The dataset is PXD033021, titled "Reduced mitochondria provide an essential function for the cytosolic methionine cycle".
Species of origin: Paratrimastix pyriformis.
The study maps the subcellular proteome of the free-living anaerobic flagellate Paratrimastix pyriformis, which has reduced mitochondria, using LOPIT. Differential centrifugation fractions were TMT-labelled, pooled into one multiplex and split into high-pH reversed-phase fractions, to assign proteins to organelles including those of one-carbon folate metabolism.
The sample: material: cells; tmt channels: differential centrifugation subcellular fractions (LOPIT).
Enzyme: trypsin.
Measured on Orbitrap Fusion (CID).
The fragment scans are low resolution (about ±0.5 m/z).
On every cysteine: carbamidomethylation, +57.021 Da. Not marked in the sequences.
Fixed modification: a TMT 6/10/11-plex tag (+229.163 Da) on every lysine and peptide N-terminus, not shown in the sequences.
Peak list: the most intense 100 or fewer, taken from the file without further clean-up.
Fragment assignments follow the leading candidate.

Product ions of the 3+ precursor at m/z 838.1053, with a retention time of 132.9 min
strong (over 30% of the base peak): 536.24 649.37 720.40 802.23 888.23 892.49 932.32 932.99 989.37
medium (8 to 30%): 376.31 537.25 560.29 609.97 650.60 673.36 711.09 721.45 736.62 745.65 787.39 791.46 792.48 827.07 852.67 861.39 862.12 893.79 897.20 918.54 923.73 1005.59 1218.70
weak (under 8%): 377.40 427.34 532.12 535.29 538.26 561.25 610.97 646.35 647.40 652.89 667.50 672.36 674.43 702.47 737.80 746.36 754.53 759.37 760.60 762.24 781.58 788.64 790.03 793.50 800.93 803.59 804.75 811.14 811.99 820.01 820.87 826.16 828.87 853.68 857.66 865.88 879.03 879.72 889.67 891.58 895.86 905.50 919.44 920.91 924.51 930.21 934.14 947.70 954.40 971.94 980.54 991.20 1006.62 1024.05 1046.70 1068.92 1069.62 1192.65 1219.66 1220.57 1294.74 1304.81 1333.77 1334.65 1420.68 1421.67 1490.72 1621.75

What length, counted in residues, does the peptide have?
Peptide length = 20 residues.

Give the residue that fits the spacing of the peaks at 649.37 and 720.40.
The observed gap, 71.03, agrees with the residue mass of alanine (A), 71.04.

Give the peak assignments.
376.31 is y1+ +K, 536.24 is y2+ +C, 649.37 is y3+ +L, 720.40 is y4+ +A, 791.46 is y5+ +A, 892.49 is y6+ +T, 1005.59 is y7+ +I, 1294.74 is y10+ +DSS, 560.29 is b3+ +ACV, 673.36 is b4+ +I, 787.39 is b5+ +N, 918.54 is b6+ +M, 1218.70 is b10+, 609.97 is b10++, 1333.77 is b11+ +D, 667.50 is b11++, 1420.68 is b12+ +S, 711.09 is b12++, 861.39 is b15++ +SIT, 897.20 is b16++ +A, 932.32 is b17++ +A, 989.37 is b18++ +L, 852.67 is b15-H2O++, 888.23 is b16-H2O++, 923.73 is b17-H2O++, 759.37 is a5+, 377.40 is y1+ 13C, 537.25 is y2+ 13C, 674.43 is b4+ 13C, 721.45 is y4+ 13C, 792.48 is y5+ 13C, 919.44 is b6+ 13C, 1006.62 is y7+ 13C, 1219.66 is b10+ 13C, 1334.65 is b11+ 13C, 1421.67 is b12+ 13C

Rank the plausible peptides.
ACVINMSGGVDSSITAALCK
Chance of being right: 99%

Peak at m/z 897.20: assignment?
The peak at m/z 897.20 is assigned to b16++, which represents the first 16 residues (ACVINMSGGVDSSITA), charge 2+.